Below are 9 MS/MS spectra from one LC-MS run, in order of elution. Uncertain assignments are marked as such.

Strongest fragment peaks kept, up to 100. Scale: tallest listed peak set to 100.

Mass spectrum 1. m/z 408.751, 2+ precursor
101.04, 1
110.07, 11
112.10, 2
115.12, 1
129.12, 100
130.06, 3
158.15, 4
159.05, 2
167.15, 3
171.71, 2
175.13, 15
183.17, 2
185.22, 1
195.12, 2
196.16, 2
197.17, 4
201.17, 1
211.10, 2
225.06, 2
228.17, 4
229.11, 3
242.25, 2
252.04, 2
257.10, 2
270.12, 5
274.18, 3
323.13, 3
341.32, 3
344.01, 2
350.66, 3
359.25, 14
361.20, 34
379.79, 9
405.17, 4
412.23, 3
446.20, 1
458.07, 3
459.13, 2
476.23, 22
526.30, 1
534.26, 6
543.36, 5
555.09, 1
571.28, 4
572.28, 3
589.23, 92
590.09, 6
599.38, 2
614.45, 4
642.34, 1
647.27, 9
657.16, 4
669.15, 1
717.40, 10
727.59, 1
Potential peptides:
#1 VKLDSVR: 99%
Monoisotopic mass: 815.4865 Da; Bond coverage: 6 of 6
Peak annotations:
ion	m/z
y1	175.13
y2	274.18
y3	361.20
y4	476.23
y5	589.23
y6	717.40
y6^2+	359.25
b2	228.17
b3	341.32
b5	543.36
y1-17	158.15
y2-17	257.10
y5-18	571.28
a6	614.45
y5 M+1	590.09

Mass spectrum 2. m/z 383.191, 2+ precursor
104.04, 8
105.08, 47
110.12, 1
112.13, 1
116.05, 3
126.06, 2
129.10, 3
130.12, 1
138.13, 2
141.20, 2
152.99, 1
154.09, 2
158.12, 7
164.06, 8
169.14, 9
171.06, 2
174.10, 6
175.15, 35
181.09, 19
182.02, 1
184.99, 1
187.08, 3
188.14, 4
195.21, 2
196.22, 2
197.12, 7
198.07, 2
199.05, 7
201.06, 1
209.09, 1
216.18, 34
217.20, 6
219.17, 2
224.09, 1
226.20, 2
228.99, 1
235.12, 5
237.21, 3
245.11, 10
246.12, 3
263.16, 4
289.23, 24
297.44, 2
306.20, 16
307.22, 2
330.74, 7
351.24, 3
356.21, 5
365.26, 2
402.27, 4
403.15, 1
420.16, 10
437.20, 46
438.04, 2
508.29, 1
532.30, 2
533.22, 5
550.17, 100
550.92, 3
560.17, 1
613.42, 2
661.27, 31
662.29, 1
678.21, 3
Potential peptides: unidentified

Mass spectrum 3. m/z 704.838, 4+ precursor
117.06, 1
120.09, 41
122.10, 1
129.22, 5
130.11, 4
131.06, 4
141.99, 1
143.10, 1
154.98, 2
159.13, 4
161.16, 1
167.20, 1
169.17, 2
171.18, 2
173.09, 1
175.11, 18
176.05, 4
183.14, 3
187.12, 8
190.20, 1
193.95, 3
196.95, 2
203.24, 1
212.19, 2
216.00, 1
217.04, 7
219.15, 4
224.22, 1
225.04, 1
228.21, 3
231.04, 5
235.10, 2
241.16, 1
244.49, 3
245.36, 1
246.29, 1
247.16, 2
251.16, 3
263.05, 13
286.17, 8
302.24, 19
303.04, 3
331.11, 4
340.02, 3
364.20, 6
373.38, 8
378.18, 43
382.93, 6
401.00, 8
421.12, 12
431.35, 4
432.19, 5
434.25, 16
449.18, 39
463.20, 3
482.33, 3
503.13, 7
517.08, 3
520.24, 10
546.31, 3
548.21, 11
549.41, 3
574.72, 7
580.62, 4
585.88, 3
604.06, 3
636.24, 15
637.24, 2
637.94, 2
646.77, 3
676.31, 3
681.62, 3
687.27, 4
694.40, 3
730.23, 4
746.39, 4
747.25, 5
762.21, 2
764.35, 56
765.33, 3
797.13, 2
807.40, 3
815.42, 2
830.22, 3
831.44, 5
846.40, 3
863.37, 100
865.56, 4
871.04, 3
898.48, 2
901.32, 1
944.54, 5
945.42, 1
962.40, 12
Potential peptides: unidentified

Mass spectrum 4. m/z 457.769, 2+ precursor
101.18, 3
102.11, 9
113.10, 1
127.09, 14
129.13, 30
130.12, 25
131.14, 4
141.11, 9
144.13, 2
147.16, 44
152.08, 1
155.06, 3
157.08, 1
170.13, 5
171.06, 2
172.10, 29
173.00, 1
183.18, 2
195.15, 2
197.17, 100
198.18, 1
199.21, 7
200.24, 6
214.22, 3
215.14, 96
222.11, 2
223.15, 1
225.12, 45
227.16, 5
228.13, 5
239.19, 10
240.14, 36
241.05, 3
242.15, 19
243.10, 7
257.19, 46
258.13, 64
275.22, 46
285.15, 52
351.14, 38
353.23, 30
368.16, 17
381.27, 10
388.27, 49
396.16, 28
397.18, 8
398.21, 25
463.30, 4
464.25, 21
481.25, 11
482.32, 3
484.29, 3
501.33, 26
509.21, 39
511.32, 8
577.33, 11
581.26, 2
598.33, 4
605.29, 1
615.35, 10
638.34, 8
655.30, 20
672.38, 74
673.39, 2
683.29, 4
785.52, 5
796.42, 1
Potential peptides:
#1 ELGNIIQK: 99%
Monoisotopic mass: 913.5233 Da; Bond coverage: 7 of 7
Peak annotations:
ion	m/z
y1	147.16
y2	275.22
y3	388.27
y4	501.33
y5	615.35
y6	672.38
y7	785.52
b2	243.10
y1-18	129.13
y2-18	257.19
y2-17	258.13
y4-17	484.29
y5-17	598.33
y6-17	655.30
b2-18	225.12
b4-18	396.16
a1	102.11
a2	215.14
y6 M+1	673.39

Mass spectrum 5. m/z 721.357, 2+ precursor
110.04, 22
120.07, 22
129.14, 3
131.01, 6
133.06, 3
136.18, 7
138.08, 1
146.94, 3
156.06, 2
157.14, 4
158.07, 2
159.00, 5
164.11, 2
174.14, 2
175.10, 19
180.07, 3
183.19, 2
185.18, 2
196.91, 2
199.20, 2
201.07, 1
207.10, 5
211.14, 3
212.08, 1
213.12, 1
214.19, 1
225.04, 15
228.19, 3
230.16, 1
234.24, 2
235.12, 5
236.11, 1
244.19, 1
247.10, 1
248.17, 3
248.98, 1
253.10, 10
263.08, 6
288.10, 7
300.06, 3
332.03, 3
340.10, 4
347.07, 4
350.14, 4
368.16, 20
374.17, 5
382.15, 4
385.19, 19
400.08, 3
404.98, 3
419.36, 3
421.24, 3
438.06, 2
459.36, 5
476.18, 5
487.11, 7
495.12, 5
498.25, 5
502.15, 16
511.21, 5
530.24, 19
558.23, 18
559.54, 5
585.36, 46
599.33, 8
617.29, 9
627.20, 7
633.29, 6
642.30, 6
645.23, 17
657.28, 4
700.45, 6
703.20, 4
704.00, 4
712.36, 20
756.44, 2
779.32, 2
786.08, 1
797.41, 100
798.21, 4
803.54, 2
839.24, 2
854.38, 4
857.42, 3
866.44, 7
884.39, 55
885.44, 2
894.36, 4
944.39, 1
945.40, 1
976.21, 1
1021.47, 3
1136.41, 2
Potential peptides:
#1 ASFDHSPDSLPLR: 99%
Monoisotopic mass: 1440.6997 Da; Bond coverage: 9 of 12
Peak annotations:
ion	m/z
y1	175.10
y3	385.19
y4	498.25
y5	585.36
y6	700.45
y7	797.41
y8	884.39
y9	1021.47
y9^2+	511.21
y11^2+	642.30
b2	159.00
b4	421.24
b5	558.23
b6	645.23
b8	857.42
y1-18	157.14
y3-17	368.16
y8-18	866.44
y9-18^2+	502.15
b6-18	627.20
b8-18	839.24
a2	131.01
a5	530.24
a6	617.29
parent-18^2+	712.36
Imm-H	110.04
Imm-F	120.07
y7 M+1	798.21
y8 M+1	885.44

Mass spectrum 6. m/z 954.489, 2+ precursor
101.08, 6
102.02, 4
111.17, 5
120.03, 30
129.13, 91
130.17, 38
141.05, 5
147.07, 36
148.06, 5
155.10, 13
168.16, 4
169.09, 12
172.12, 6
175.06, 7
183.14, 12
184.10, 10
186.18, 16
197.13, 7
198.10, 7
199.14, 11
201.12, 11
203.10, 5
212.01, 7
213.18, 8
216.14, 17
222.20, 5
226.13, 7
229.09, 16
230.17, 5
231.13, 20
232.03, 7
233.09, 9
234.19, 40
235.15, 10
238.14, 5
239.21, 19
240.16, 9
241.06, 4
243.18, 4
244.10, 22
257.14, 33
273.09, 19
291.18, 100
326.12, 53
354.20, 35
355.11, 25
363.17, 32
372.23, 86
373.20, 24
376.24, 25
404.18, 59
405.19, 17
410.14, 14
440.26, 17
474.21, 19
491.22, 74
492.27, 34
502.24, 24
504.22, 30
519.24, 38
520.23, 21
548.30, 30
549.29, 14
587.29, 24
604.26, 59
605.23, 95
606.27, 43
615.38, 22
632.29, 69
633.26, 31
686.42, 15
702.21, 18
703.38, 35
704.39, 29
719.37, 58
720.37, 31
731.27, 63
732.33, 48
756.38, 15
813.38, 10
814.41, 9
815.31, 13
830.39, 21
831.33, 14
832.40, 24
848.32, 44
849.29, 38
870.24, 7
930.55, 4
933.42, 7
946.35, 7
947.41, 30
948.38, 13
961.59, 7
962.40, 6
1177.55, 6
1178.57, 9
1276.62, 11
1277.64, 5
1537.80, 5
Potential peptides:
#1 SFLGVKELSFAPPMNDR: 35%
#2 EIELM[Oxidation]SEELRGLKSEK at M+1: 10%
#3 another sequence or form: 55%
More than one sequence is compatible with the scan.
Peak annotations (first sequence):
ion	m/z
y1	175.06
y3	404.18
y8	947.41
y8^2+	474.21
b5	504.22
b9	961.59
y2-17	273.09
y8-17	930.55
b6-17	615.38
y5 or b6	632.29
y11 or b12	1276.62
Imm-F	120.03
y8 M+1	948.38

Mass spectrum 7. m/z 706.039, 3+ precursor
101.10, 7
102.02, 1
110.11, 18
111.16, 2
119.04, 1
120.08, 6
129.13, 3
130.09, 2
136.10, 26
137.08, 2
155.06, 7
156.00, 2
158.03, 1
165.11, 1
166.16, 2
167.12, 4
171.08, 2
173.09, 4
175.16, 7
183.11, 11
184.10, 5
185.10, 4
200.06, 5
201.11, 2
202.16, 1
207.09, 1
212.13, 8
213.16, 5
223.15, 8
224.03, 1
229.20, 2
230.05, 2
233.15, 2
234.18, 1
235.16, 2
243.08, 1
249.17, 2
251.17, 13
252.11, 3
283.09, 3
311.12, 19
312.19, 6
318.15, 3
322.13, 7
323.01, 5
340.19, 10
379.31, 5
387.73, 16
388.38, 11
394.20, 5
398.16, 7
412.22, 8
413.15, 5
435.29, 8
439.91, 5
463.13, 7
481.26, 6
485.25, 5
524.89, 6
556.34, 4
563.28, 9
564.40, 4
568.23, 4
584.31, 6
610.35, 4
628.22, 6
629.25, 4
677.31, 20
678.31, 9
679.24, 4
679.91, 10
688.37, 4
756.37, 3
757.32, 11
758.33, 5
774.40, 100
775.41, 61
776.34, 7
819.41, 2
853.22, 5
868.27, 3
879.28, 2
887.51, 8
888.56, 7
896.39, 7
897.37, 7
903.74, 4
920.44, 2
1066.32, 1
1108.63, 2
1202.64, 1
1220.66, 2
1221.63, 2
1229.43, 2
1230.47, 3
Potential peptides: not identified

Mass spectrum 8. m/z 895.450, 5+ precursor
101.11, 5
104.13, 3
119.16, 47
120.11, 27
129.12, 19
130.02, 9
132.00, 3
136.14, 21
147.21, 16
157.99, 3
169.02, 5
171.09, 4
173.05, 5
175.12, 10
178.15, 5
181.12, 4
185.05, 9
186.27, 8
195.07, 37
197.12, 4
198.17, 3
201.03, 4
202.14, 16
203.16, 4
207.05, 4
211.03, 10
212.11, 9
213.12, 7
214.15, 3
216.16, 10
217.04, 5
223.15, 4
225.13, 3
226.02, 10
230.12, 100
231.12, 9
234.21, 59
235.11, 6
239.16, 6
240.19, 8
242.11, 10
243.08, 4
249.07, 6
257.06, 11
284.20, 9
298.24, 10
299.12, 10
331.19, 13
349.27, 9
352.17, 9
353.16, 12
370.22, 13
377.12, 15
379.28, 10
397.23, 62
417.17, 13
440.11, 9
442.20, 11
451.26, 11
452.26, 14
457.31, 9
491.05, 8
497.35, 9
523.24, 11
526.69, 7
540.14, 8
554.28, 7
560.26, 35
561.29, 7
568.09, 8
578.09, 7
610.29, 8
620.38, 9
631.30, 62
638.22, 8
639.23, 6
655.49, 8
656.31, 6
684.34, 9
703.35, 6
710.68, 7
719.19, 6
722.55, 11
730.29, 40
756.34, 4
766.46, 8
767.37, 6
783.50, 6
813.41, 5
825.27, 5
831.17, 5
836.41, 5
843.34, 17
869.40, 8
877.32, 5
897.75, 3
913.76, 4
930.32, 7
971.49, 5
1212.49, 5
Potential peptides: none found

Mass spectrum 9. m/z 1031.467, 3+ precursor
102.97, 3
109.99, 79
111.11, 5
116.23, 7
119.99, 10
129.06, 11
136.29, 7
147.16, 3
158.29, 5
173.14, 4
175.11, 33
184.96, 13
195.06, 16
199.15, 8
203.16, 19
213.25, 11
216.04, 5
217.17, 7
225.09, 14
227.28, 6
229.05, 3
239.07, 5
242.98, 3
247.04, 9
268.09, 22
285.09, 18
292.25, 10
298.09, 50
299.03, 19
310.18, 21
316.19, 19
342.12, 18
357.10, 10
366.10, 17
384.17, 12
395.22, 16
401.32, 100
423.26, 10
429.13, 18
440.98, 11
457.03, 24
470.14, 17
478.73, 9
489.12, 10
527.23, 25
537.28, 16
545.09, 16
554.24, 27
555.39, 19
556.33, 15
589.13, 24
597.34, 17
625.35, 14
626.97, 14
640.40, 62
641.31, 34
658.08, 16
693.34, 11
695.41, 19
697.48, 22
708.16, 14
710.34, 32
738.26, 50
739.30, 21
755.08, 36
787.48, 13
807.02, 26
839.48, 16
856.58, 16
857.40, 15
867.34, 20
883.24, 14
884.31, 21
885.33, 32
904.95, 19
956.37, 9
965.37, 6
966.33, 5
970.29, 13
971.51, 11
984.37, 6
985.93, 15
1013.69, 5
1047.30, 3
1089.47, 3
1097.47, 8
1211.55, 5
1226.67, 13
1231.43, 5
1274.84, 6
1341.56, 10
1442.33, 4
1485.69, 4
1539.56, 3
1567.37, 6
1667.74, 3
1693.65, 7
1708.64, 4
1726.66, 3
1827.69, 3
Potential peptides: unassigned

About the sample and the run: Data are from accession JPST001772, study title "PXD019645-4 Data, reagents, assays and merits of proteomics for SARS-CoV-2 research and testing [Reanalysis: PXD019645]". Cleaved with trypsin. Mass spectrometer: Orbitrap Fusion Lumos. Expect fragment mass errors of up to 0.5 m/z.